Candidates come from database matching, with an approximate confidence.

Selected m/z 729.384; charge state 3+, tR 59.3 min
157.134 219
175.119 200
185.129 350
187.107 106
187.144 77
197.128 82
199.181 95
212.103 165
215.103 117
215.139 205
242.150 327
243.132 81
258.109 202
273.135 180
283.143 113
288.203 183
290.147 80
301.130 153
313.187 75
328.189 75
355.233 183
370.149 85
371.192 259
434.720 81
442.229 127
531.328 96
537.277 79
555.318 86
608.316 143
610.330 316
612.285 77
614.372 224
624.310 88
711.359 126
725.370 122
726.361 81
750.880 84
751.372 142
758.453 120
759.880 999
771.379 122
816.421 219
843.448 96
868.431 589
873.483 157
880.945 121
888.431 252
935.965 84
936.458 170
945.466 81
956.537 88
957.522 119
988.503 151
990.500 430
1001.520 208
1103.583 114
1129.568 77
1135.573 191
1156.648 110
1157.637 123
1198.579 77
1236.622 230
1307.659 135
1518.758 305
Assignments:
m/z 175.119: y1
m/z 290.147: y2
m/z 531.328: y4
m/z 758.453: y6
m/z 873.483: y7
m/z 988.503: y8
m/z 1135.573: y9
m/z 1236.622: y10
m/z 1307.659: y11
m/z 711.359: y12^2+
m/z 1518.758: y13
m/z 759.880: y13^2+
m/z 816.421: y14^2+
m/z 880.945: y15^2+
m/z 1001.520: y17^2+
m/z 185.129: b2
m/z 555.318: b5
m/z 750.880: y13-18^2+
m/z 751.372: y13-17^2+
m/z 935.965: y16-18^2+
m/z 936.458: y16-17^2+
m/z 157.134: a2
m/z 212.103: int(PN)
m/z 242.150: int(IQ)
m/z 258.109: int(QE)
m/z 283.143: int(PNA)
m/z 313.187: int(AIQ)
m/z 371.192: int(IQE)
m/z 442.229: int(AIQE)
Assignment: IAIQELPNATFDDQVLKDR
Estimated confidence: 99%
Could also be: none
Monoisotopic mass: 2185.1379 Da
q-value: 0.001
Order taken from the database: I1-A2, I3-Q4, Q14-V15, L16-K17

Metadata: Sampled organism(s): Maribacter sp. MAR_2009_72. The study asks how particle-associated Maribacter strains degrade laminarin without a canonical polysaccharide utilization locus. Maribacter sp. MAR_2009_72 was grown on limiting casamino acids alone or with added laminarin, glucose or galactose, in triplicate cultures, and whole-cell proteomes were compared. Conditions of this sample: strain: MAR_2009_72 (DSM 29384); material: cells; medium: HaHa_100V with 0.3 g/L casamino acids; treatment: galactose; dose: 2 g/L; time: harvest at OD600 0.25. Enzyme used for proteolysis: trypsin. These are HCD spectra acquired on Q Exactive HF.